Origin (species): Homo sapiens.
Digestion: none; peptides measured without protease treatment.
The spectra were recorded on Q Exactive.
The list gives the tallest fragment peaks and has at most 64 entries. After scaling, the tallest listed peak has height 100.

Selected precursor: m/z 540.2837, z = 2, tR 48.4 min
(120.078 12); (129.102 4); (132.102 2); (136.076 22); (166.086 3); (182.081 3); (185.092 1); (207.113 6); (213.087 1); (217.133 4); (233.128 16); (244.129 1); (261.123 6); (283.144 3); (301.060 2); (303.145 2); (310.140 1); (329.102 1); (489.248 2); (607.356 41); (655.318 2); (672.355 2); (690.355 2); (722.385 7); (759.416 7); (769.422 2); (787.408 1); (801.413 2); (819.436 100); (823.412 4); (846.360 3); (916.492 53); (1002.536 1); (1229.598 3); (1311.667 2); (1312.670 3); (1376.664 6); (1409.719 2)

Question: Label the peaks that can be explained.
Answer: y1 166.086, y5 607.356, y6 722.385, y7 819.436, y8 916.492, b2 261.123, a2 233.128, int PD-28 185.092, int PD 213.087, int PPD 310.140, imm Y 136.076

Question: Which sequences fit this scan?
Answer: YPPDIRATF
Chance of being right: 99%